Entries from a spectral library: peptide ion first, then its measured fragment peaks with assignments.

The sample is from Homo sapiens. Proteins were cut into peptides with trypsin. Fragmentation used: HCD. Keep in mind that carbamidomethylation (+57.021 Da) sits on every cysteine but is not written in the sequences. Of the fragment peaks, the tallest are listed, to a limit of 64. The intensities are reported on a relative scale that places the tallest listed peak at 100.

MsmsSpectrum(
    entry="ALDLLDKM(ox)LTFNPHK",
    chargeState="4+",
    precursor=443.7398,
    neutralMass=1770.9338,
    peakList=[
    (101.060,6),
    (110.072,7,"H immonium"),
    (120.081,22,"F immonium"),
    (129.102,21,"y1-H2O"),
    (130.086,6,"y1-NH3"),
    (133.086,17),
    (147.113,8,"y1"),
    (157.134,91,"a2"),
    (177.112,5),
    (183.113,9),
    (185.129,20,"b2"),
    (187.132,8),
    (193.107,4),
    (195.122,4),
    (197.128,5,"internal-LT-H2O"),
    (199.181,7),
    (201.123,100,"internal-LD-CO"),
    (215.139,6,"internal-LT"),
    (226.119,8),
    (229.118,33,"internal-LD"),
    (235.119,11,"internal-PH"),
    (244.130,8,"internal-DK"),
    (266.161,7,"y2-H2O"),
    (284.171,12,"y2"),
    (300.155,9,"b3"),
    (302.361,4),
    (315.179,4),
    (342.201,7,"internal-LDL"),
    (353.183,4),
    (357.213,4,"internal-LDK"),
    (363.213,6,"y3-H2O"),
    (372.196,5,"y6++"),
    (381.224,33,"y3"),
    (401.287,5),
    (427.252,12),
    (440.250,4),
    (453.910,3,"y11+++"),
    (478.240,5,"y4-NH3"),
    (495.269,7,"y4"),
    (504.246,7,"internal-LDKM(ox)"),
    (514.372,5),
    (529.944,4,"y13+++"),
    (534.299,4),
    (566.303,14,"y9++"),
    (591.816,7,"y10-CH4SO++"),
    (615.301,4,"y10-NH3++"),
    (616.307,5),
    (617.335,4),
    (623.816,20,"y10++"),
    (639.349,4,"b11++"),
    (642.332,28,"y5"),
    (648.360,14,"y11-CH4SO++"),
    (671.350,8,"y11-H2O++"),
    (680.357,31,"y11++"),
    (704.899,6,"y12-CH4SO++"),
    (732.357,5),
    (736.900,6,"y12++"),
    (743.384,20,"y6"),
    (762.409,5),
    (794.416,7,"y13++"),
    (845.446,4),
    (856.465,12,"y7"),
    (939.505,5,"y8-CH4SO"),
    (1003.505,9,"y8")
]
)
Assignment confidence: 99%

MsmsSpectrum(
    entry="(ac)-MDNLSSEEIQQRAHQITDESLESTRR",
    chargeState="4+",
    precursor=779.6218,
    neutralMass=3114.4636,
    peakList=[
    (104.053,9,"M immonium"),
    (120.081,5),
    (129.102,5),
    (136.076,8),
    (143.117,4),
    (146.063,15,"a1"),
    (147.112,6),
    (167.080,3),
    (174.058,20,"b1"),
    (175.119,6,"y1"),
    (200.138,4),
    (201.122,3,"internal-LS"),
    (202.082,5,"internal-DN-CO"),
    (230.077,22,"internal-DN"),
    (244.092,3),
    (260.154,3,"y4++"),
    (289.084,9,"b2"),
    (343.161,3,"internal-DNL"),
    (358.104,4),
    (385.169,4),
    (403.127,19,"b3"),
    (424.731,4,"y7++"),
    (489.255,14,"y8++"),
    (516.212,7,"b4"),
    (572.268,10),
    (685.680,5,"y17+++"),
    (686.340,3),
    (723.379,7,"y18+++"),
    (732.096,4),
    (732.354,10),
    (732.602,4),
    (766.390,14,"y19+++"),
    (767.381,3),
    (770.855,3),
    (771.117,5),
    (771.363,4),
    (775.366,13,"precursor-NH3++++"),
    (775.616,15,"precursor-NH3++++ iso1"),
    (775.863,14,"precursor-NH3++++ iso2"),
    (776.107,5,"precursor-NH3++++ iso3"),
    (803.728,3),
    (809.406,9,"y20+++"),
    (832.405,3),
    (832.742,6),
    (838.414,40,"y21+++"),
    (848.418,3),
    (853.411,3),
    (861.418,8),
    (861.754,14),
    (867.424,100,"y22+++"),
    (899.434,3),
    (905.123,19,"y23+++"),
    (931.782,3),
    (937.453,4),
    (943.138,10,"y24+++"),
    (970.126,3),
    (970.792,3),
    (975.452,3),
    (975.805,14),
    (976.787,5),
    (981.481,22,"y25+++"),
    (1046.473,3),
    (1197.549,3),
    (1214.075,3)
]
)
Assignment confidence: 99%

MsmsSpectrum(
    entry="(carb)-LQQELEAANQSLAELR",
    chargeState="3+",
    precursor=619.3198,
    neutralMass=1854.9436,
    peakList=[
    (215.138,12),
    (218.196,21),
    (240.096,5),
    (242.148,22),
    (243.108,10),
    (243.132,14),
    (256.165,19),
    (257.123,12,"internal-AAN"),
    (258.107,11),
    (270.178,9),
    (285.154,14,"b2"),
    (288.202,32,"y2"),
    (305.227,11),
    (327.202,12),
    (345.139,6),
    (353.217,11),
    (354.164,6),
    (369.139,14),
    (371.188,11,"internal-QEL"),
    (378.226,14),
    (386.166,14,"internal-QQE"),
    (387.197,13),
    (404.224,54),
    (417.243,20,"y3"),
    (446.188,10),
    (448.234,6),
    (465.299,12),
    (482.225,12),
    (488.282,74,"y4"),
    (493.313,11),
    (499.248,12,"internal-QQEL"),
    (542.258,26,"b4"),
    (576.271,6),
    (585.262,12),
    (593.340,21),
    (599.862,5),
    (601.366,55,"y5"),
    (602.285,19),
    (603.271,40),
    (628.358,14),
    (688.397,100,"y6"),
    (694.332,11),
    (699.328,6),
    (701.359,11),
    (741.378,5),
    (756.400,14),
    (765.347,17),
    (777.399,12,"y14-H2O++"),
    (799.438,11,"y7-NH3"),
    (816.456,31,"y7"),
    (821.550,6),
    (910.492,14),
    (912.414,19),
    (913.442,21),
    (930.493,32,"y8"),
    (970.537,12),
    (983.449,26),
    (984.469,18),
    (1001.529,18,"y9"),
    (1002.558,9),
    (1032.650,13),
    (1072.564,18,"y10"),
    (1083.534,5),
    (1087.606,6)
]
)
Assignment confidence: 99%